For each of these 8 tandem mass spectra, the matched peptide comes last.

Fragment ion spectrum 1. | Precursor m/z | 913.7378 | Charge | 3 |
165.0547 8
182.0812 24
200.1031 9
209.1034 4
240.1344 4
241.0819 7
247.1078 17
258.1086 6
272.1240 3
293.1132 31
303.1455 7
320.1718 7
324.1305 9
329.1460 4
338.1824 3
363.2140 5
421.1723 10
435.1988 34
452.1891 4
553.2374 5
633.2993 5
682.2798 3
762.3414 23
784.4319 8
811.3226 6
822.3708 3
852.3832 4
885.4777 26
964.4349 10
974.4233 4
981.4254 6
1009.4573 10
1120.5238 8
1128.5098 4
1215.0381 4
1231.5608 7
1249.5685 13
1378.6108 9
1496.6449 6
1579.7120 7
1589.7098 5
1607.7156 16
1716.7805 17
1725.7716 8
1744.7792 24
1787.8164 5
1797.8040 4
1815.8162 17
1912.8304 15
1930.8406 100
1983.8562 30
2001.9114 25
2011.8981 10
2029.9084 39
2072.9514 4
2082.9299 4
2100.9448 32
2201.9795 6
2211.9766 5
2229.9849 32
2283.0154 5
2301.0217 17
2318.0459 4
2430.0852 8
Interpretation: YRDPTETEKEETGAHADVAEAQEY 99%
PTMs: none; Monoisotopic mass: 2738.1944 Da; Precursor mass error: -1.0 ppm; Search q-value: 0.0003
Peak annotations:
165.0547 8 = unassigned
182.0812 24 = y1
200.1031 9 = internal AQ
209.1034 4 = internal AH
240.1344 4 = unassigned
241.0819 7 = unassigned
247.1078 17 = unassigned
258.1086 6 = internal QE
272.1240 3 = internal AEA
293.1132 31 = y2-18
303.1455 7 = b2-17
320.1718 7 = b2
324.1305 9 = internal HAD
329.1460 4 = internal EAQ
338.1824 3 = unassigned
363.2140 5 = unassigned
421.1723 10 = y3-18
435.1988 34 = b3
452.1891 4 = unassigned
553.2374 5 = unassigned
633.2993 5 = b5
682.2798 3 = unassigned
762.3414 23 = b6
784.4319 8 = unassigned
811.3226 6 = unassigned
822.3708 3 = unassigned
852.3832 4 = unassigned
885.4777 26 = unassigned
964.4349 10 = unassigned
974.4233 4 = b8-18
981.4254 6 = unassigned
1009.4573 10 = unassigned
1120.5238 8 = b9
1128.5098 4 = unassigned
1215.0381 4 = b22^2
1231.5608 7 = b10-18
1249.5685 13 = b10
1378.6108 9 = b11
1496.6449 6 = unassigned
1579.7120 7 = a14
1589.7098 5 = b14-18
1607.7156 16 = b14
1716.7805 17 = a15
1725.7716 8 = unassigned
1744.7792 24 = b15
1787.8164 5 = a16
1797.8040 4 = b16-18
1815.8162 17 = b16
1912.8304 15 = b17-18
1930.8406 100 = b17
1983.8562 30 = unassigned
2001.9114 25 = a18
2011.8981 10 = b18-18
2029.9084 39 = b18
2072.9514 4 = a19
2082.9299 4 = b19-18
2100.9448 32 = b19
2201.9795 6 = a20
2211.9766 5 = b20-18
2229.9849 32 = b20
2283.0154 5 = b21-18
2301.0217 17 = b21
2318.0459 4 = unassigned
2430.0852 8 = unassigned

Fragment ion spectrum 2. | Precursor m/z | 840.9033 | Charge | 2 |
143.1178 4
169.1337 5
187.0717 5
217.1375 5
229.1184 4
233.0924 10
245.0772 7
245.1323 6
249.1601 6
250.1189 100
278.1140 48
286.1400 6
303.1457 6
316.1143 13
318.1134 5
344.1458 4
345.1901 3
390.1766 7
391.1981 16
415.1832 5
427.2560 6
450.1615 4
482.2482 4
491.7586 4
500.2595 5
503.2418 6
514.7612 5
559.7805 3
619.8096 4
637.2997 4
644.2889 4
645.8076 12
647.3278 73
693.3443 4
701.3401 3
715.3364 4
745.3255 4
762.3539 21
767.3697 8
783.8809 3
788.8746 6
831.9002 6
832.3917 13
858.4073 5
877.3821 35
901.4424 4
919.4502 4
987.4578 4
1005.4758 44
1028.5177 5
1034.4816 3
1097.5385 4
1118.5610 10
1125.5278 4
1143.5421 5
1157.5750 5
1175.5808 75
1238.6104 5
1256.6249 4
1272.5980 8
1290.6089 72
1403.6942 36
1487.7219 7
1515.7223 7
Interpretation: NYIDGLKDDTRSHF 99%
PTMs: none; Monoisotopic mass: 1679.7903 Da; Precursor mass error: +1.0 ppm; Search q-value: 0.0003
Peak annotations:
143.1178 4 = unassigned
169.1337 5 = unassigned
187.0717 5 = unassigned
217.1375 5 = unassigned
229.1184 4 = internal ID
233.0924 10 = unassigned
245.0772 7 = unassigned
245.1323 6 = unassigned
249.1601 6 = unassigned
250.1189 100 = a2
278.1140 48 = b2
286.1400 6 = internal IDG
303.1457 6 = y2
316.1143 13 = unassigned
318.1134 5 = unassigned
344.1458 4 = unassigned
345.1901 3 = internal TRS
390.1766 7 = y3
391.1981 16 = b3
415.1832 5 = unassigned
427.2560 6 = unassigned
450.1615 4 = unassigned
482.2482 4 = internal TRSH
491.7586 4 = unassigned
500.2595 5 = unassigned
503.2418 6 = y8^2
514.7612 5 = unassigned
559.7805 3 = y9^2
619.8096 4 = unassigned
637.2997 4 = unassigned
644.2889 4 = unassigned
645.8076 12 = y11^2
647.3278 73 = y5
693.3443 4 = y12-18^2
701.3401 3 = unassigned
715.3364 4 = unassigned
745.3255 4 = y6-17
762.3539 21 = y6
767.3697 8 = unassigned
783.8809 3 = y13^2
788.8746 6 = unassigned
831.9002 6 = precursor-18^2
832.3917 13 = precursor-17^2
858.4073 5 = unassigned
877.3821 35 = y7
901.4424 4 = b8-18
919.4502 4 = b8
987.4578 4 = y8-18
1005.4758 44 = y8
1028.5177 5 = unassigned
1034.4816 3 = b9
1097.5385 4 = unassigned
1118.5610 10 = y9
1125.5278 4 = unassigned
1143.5421 5 = unassigned
1157.5750 5 = y10-18
1175.5808 75 = y10
1238.6104 5 = unassigned
1256.6249 4 = unassigned
1272.5980 8 = y11-18
1290.6089 72 = y11
1403.6942 36 = y12
1487.7219 7 = a13
1515.7223 7 = b13

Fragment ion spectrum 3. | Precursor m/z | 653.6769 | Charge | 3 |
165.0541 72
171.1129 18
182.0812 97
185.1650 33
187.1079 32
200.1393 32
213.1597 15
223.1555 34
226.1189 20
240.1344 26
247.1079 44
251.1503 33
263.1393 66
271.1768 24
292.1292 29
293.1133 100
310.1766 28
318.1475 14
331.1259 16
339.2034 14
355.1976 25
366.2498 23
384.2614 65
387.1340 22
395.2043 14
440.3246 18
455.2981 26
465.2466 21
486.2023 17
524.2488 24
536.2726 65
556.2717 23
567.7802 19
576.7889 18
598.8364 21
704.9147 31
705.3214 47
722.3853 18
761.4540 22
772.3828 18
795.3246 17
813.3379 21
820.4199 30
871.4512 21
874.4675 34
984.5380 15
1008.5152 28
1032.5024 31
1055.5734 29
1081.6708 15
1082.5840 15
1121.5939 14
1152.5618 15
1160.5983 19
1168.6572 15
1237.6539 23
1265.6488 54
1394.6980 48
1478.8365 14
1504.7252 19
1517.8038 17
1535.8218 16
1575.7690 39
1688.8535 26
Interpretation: AAKIAGASEKDIVHSGLEY 90%
PTMs: none; Monoisotopic mass: 1958.0109 Da; Precursor mass error: -1.0 ppm; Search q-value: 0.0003
Peak annotations:
165.0541 72 = unassigned
171.1129 18 = unassigned
182.0812 97 = y1
185.1650 33 = unassigned
187.1079 32 = unassigned
200.1393 32 = unassigned
213.1597 15 = unassigned
223.1555 34 = unassigned
226.1189 20 = unassigned
240.1344 26 = unassigned
247.1079 44 = unassigned
251.1503 33 = unassigned
263.1393 66 = unassigned
271.1768 24 = b3
292.1292 29 = unassigned
293.1133 100 = y2-18
310.1766 28 = unassigned
318.1475 14 = unassigned
331.1259 16 = unassigned
339.2034 14 = unassigned
355.1976 25 = unassigned
366.2498 23 = b4-18
384.2614 65 = b4
387.1340 22 = unassigned
395.2043 14 = internal HSGL
440.3246 18 = unassigned
455.2981 26 = b5
465.2466 21 = internal DIVH
486.2023 17 = unassigned
524.2488 24 = unassigned
536.2726 65 = unassigned
556.2717 23 = unassigned
567.7802 19 = unassigned
576.7889 18 = unassigned
598.8364 21 = unassigned
704.9147 31 = unassigned
705.3214 47 = y6
722.3853 18 = unassigned
761.4540 22 = unassigned
772.3828 18 = unassigned
795.3246 17 = unassigned
813.3379 21 = unassigned
820.4199 30 = unassigned
871.4512 21 = unassigned
874.4675 34 = unassigned
984.5380 15 = unassigned
1008.5152 28 = unassigned
1032.5024 31 = y9
1055.5734 29 = unassigned
1081.6708 15 = unassigned
1082.5840 15 = unassigned
1121.5939 14 = unassigned
1152.5618 15 = unassigned
1160.5983 19 = y10
1168.6572 15 = unassigned
1237.6539 23 = unassigned
1265.6488 54 = unassigned
1394.6980 48 = unassigned
1478.8365 14 = unassigned
1504.7252 19 = y14
1517.8038 17 = b16-18
1535.8218 16 = b16
1575.7690 39 = y15
1688.8535 26 = y16

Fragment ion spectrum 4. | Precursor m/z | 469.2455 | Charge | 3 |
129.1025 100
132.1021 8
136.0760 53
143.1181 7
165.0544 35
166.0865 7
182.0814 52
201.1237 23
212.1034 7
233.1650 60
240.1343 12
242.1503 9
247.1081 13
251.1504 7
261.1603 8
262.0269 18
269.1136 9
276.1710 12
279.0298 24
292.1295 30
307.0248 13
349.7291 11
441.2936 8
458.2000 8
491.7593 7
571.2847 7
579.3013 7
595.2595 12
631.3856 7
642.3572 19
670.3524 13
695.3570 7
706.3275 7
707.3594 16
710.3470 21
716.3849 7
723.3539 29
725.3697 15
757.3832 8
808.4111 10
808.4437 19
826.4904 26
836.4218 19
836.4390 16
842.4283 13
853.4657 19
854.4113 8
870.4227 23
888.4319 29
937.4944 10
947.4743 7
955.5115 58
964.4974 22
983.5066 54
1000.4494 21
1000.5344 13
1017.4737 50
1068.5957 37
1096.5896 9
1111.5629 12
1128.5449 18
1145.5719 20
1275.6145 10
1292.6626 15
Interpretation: LFKEGDRHLQY 99%
PTMs: none; Monoisotopic mass: 1404.7150 Da; Precursor mass error: -0.2 ppm; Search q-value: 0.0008
Peak annotations:
129.1025 100 = unassigned
132.1021 8 = unassigned
136.0760 53 = imm Y
143.1181 7 = unassigned
165.0544 35 = unassigned
166.0865 7 = unassigned
182.0814 52 = y1
201.1237 23 = unassigned
212.1034 7 = unassigned
233.1650 60 = a2
240.1343 12 = unassigned
242.1503 9 = unassigned
247.1081 13 = unassigned
251.1504 7 = unassigned
261.1603 8 = b2
262.0269 18 = unassigned
269.1136 9 = unassigned
276.1710 12 = unassigned
279.0298 24 = unassigned
292.1295 30 = y2-18
307.0248 13 = unassigned
349.7291 11 = unassigned
441.2936 8 = unassigned
458.2000 8 = internal EGDR
491.7593 7 = unassigned
571.2847 7 = unassigned
579.3013 7 = unassigned
595.2595 12 = unassigned
631.3856 7 = unassigned
642.3572 19 = unassigned
670.3524 13 = unassigned
695.3570 7 = unassigned
706.3275 7 = unassigned
707.3594 16 = unassigned
710.3470 21 = unassigned
716.3849 7 = y5
723.3539 29 = unassigned
725.3697 15 = unassigned
757.3832 8 = unassigned
808.4111 10 = unassigned
808.4437 19 = unassigned
826.4904 26 = unassigned
836.4218 19 = unassigned
836.4390 16 = unassigned
842.4283 13 = unassigned
853.4657 19 = unassigned
854.4113 8 = unassigned
870.4227 23 = y7-18
888.4319 29 = y7
937.4944 10 = unassigned
947.4743 7 = unassigned
955.5115 58 = a8
964.4974 22 = unassigned
983.5066 54 = b8
1000.4494 21 = y8-17
1000.5344 13 = unassigned
1017.4737 50 = y8
1068.5957 37 = a9
1096.5896 9 = b9
1111.5629 12 = unassigned
1128.5449 18 = y9-17
1145.5719 20 = y9
1275.6145 10 = y10-17
1292.6626 15 = unassigned

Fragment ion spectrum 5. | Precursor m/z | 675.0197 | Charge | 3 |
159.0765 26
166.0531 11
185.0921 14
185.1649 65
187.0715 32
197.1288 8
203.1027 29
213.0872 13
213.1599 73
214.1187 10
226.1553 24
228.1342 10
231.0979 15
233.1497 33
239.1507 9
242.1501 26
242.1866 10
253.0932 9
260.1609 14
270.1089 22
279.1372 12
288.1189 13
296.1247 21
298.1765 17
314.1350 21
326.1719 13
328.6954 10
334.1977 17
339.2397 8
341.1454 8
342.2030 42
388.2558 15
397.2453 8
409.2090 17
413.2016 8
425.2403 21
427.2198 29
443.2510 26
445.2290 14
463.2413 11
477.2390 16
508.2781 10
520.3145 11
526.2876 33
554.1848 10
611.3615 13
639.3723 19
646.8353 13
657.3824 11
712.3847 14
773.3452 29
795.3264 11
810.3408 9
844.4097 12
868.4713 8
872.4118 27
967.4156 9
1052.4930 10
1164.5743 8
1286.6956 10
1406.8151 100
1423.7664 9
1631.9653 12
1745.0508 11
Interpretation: GETAAAVHDDADQKIIKQL 90%
PTMs: none; Monoisotopic mass: 2022.0382 Da; Precursor mass error: -0.5 ppm; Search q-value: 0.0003
Peak annotations:
159.0765 26 = a2
166.0531 11 = unassigned
185.0921 14 = unassigned
185.1649 65 = unassigned
187.0715 32 = b2
197.1288 8 = unassigned
203.1027 29 = unassigned
213.0872 13 = unassigned
213.1599 73 = unassigned
214.1187 10 = unassigned
226.1553 24 = unassigned
228.1342 10 = unassigned
231.0979 15 = unassigned
233.1497 33 = unassigned
239.1507 9 = unassigned
242.1501 26 = y2-18
242.1866 10 = unassigned
253.0932 9 = unassigned
260.1609 14 = y2
270.1089 22 = b3-18
279.1372 12 = unassigned
288.1189 13 = b3
296.1247 21 = unassigned
298.1765 17 = unassigned
314.1350 21 = unassigned
326.1719 13 = unassigned
328.6954 10 = unassigned
334.1977 17 = unassigned
339.2397 8 = unassigned
341.1454 8 = b4-18
342.2030 42 = unassigned
388.2558 15 = y3
397.2453 8 = unassigned
409.2090 17 = unassigned
413.2016 8 = unassigned
425.2403 21 = unassigned
427.2198 29 = unassigned
443.2510 26 = unassigned
445.2290 14 = unassigned
463.2413 11 = unassigned
477.2390 16 = unassigned
508.2781 10 = unassigned
520.3145 11 = y9-17^2
526.2876 33 = unassigned
554.1848 10 = unassigned
611.3615 13 = unassigned
639.3723 19 = unassigned
646.8353 13 = unassigned
657.3824 11 = unassigned
712.3847 14 = y12^2
773.3452 29 = unassigned
795.3264 11 = unassigned
810.3408 9 = unassigned
844.4097 12 = unassigned
868.4713 8 = y16^2
872.4118 27 = unassigned
967.4156 9 = b10
1052.4930 10 = unassigned
1164.5743 8 = unassigned
1286.6956 10 = y11
1406.8151 100 = unassigned
1423.7664 9 = y12
1631.9653 12 = unassigned
1745.0508 11 = unassigned

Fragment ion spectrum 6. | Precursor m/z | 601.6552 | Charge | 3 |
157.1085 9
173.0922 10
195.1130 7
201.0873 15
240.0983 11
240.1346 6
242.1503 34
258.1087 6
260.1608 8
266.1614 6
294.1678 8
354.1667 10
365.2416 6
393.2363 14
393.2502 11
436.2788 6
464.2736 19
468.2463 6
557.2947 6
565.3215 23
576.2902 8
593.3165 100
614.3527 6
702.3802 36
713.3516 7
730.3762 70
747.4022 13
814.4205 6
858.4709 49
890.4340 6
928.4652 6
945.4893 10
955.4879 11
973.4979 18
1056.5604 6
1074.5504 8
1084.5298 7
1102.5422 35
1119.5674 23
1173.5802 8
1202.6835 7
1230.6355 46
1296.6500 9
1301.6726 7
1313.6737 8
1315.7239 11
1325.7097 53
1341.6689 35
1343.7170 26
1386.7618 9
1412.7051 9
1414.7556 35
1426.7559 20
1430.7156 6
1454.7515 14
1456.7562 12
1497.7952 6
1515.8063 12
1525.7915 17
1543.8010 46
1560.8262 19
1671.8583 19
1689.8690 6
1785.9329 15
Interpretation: RHVAEHKDEKIAEQL 99%
PTMs: none; Monoisotopic mass: 1801.9435 Da; Precursor mass error: +0.2 ppm; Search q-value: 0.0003
Peak annotations:
157.1085 9 = unassigned
173.0922 10 = internal AE-28
195.1130 7 = unassigned
201.0873 15 = internal AE
240.0983 11 = internal EQ-18
240.1346 6 = unassigned
242.1503 34 = y2-18
258.1087 6 = internal EQ
260.1608 8 = y2
266.1614 6 = internal HK
294.1678 8 = b2
354.1667 10 = unassigned
365.2416 6 = a3
393.2363 14 = b3
393.2502 11 = unassigned
436.2788 6 = a4
464.2736 19 = b4
468.2463 6 = unassigned
557.2947 6 = unassigned
565.3215 23 = a5
576.2902 8 = b5-17
593.3165 100 = b5
614.3527 6 = unassigned
702.3802 36 = a6
713.3516 7 = b6-17
730.3762 70 = b6
747.4022 13 = unassigned
814.4205 6 = unassigned
858.4709 49 = b7
890.4340 6 = unassigned
928.4652 6 = y8-17
945.4893 10 = y8
955.4879 11 = b8-18
973.4979 18 = b8
1056.5604 6 = y9-17
1074.5504 8 = a9
1084.5298 7 = b9-18
1102.5422 35 = b9
1119.5674 23 = unassigned
1173.5802 8 = unassigned
1202.6835 7 = unassigned
1230.6355 46 = b10
1296.6500 9 = unassigned
1301.6726 7 = unassigned
1313.6737 8 = unassigned
1315.7239 11 = a11
1325.7097 53 = b11-18
1341.6689 35 = unassigned
1343.7170 26 = b11
1386.7618 9 = a12
1412.7051 9 = unassigned
1414.7556 35 = b12
1426.7559 20 = unassigned
1430.7156 6 = unassigned
1454.7515 14 = unassigned
1456.7562 12 = unassigned
1497.7952 6 = unassigned
1515.8063 12 = a13
1525.7915 17 = b13-18
1543.8010 46 = b13
1560.8262 19 = unassigned
1671.8583 19 = b14
1689.8690 6 = unassigned
1785.9329 15 = unassigned

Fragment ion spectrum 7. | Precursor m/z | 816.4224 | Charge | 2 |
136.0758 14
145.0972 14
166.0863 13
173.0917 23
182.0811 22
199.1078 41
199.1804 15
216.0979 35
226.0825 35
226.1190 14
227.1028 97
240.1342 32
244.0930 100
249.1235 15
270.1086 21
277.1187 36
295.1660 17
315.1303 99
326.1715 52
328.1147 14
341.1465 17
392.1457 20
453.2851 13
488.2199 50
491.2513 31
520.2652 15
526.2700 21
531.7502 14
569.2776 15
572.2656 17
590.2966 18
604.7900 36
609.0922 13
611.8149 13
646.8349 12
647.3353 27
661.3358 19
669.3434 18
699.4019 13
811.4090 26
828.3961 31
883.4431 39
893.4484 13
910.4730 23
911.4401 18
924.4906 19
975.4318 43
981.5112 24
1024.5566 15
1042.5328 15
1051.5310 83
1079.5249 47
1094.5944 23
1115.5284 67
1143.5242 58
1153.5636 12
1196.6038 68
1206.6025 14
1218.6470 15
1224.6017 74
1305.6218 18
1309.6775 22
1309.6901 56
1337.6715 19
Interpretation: NEAVKRDPENAILY 99%
PTMs: none; Monoisotopic mass: 1630.8315 Da; Precursor mass error: -0.8 ppm; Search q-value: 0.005
Peak annotations:
136.0758 14 = imm Y
145.0972 14 = unassigned
166.0863 13 = unassigned
173.0917 23 = unassigned
182.0811 22 = y1
199.1078 41 = unassigned
199.1804 15 = unassigned
216.0979 35 = a2
226.0825 35 = b2-18
226.1190 14 = unassigned
227.1028 97 = unassigned
240.1342 32 = unassigned
244.0930 100 = b2
249.1235 15 = unassigned
270.1086 21 = unassigned
277.1187 36 = unassigned
295.1660 17 = y2
315.1303 99 = b3
326.1715 52 = unassigned
328.1147 14 = unassigned
341.1465 17 = internal PEN
392.1457 20 = unassigned
453.2851 13 = unassigned
488.2199 50 = unassigned
491.2513 31 = unassigned
520.2652 15 = b9^2
526.2700 21 = unassigned
531.7502 14 = unassigned
569.2776 15 = unassigned
572.2656 17 = unassigned
590.2966 18 = unassigned
604.7900 36 = unassigned
609.0922 13 = unassigned
611.8149 13 = unassigned
646.8349 12 = unassigned
647.3353 27 = unassigned
661.3358 19 = unassigned
669.3434 18 = b12^2
699.4019 13 = unassigned
811.4090 26 = unassigned
828.3961 31 = unassigned
883.4431 39 = unassigned
893.4484 13 = b8-17
910.4730 23 = b8
911.4401 18 = unassigned
924.4906 19 = unassigned
975.4318 43 = unassigned
981.5112 24 = unassigned
1024.5566 15 = unassigned
1042.5328 15 = unassigned
1051.5310 83 = unassigned
1079.5249 47 = unassigned
1094.5944 23 = unassigned
1115.5284 67 = unassigned
1143.5242 58 = unassigned
1153.5636 12 = b10
1196.6038 68 = a11
1206.6025 14 = b11-18
1218.6470 15 = y10
1224.6017 74 = b11
1305.6218 18 = unassigned
1309.6775 22 = unassigned
1309.6901 56 = a12
1337.6715 19 = b12

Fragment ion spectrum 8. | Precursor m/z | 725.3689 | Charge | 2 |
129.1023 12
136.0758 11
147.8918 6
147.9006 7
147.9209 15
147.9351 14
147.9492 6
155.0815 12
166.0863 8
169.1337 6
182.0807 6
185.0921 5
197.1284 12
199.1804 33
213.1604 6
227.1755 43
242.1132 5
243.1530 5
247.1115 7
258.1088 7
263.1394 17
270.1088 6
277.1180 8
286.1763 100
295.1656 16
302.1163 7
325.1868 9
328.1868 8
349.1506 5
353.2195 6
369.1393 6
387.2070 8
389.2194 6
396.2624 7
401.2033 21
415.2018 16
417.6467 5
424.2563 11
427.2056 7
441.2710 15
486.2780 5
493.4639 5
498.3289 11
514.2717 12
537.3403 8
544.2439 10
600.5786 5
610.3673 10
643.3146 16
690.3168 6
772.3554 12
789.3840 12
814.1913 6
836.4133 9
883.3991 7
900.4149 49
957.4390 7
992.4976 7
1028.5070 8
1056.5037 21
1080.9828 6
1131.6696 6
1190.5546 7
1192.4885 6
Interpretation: VPM[Oxidation]GIEEQVGVIY 99%
PTMs: oxidation on M3; Monoisotopic mass: 1448.7221 Da; Precursor mass error: +0.8 ppm; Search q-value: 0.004
Peak annotations:
129.1023 12 = unassigned
136.0758 11 = imm Y
147.8918 6 = unassigned
147.9006 7 = unassigned
147.9209 15 = unassigned
147.9351 14 = unassigned
147.9492 6 = unassigned
155.0815 12 = unassigned
166.0863 8 = unassigned
169.1337 6 = a2
182.0807 6 = y1
185.0921 5 = unassigned
197.1284 12 = b2
199.1804 33 = unassigned
213.1604 6 = unassigned
227.1755 43 = unassigned
242.1132 5 = unassigned
243.1530 5 = unassigned
247.1115 7 = unassigned
258.1088 7 = unassigned
263.1394 17 = unassigned
270.1088 6 = unassigned
277.1180 8 = unassigned
286.1763 100 = unassigned
295.1656 16 = y2
302.1163 7 = internal PM[Oxidation]G
325.1868 9 = unassigned
328.1868 8 = unassigned
349.1506 5 = unassigned
353.2195 6 = unassigned
369.1393 6 = unassigned
387.2070 8 = unassigned
389.2194 6 = unassigned
396.2624 7 = unassigned
401.2033 21 = unassigned
415.2018 16 = internal PM[Oxidation]GI
417.6467 5 = unassigned
424.2563 11 = unassigned
427.2056 7 = unassigned
441.2710 15 = unassigned
486.2780 5 = a5
493.4639 5 = unassigned
498.3289 11 = unassigned
514.2717 12 = b5
537.3403 8 = unassigned
544.2439 10 = internal PM[Oxidation]GIE
600.5786 5 = unassigned
610.3673 10 = unassigned
643.3146 16 = b6
690.3168 6 = unassigned
772.3554 12 = b7
789.3840 12 = unassigned
814.1913 6 = unassigned
836.4133 9 = b8-64
883.3991 7 = unassigned
900.4149 49 = b8
957.4390 7 = unassigned
992.4976 7 = unassigned
1028.5070 8 = a10
1056.5037 21 = b10
1080.9828 6 = unassigned
1131.6696 6 = unassigned
1190.5546 7 = unassigned
1192.4885 6 = unassigned

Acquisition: Sample organism: Caenorhabditis elegans. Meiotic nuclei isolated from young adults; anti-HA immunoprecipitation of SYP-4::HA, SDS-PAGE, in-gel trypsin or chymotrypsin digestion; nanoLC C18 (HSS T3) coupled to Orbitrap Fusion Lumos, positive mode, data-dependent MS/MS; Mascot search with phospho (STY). The proteins had been digested by chymotrypsin.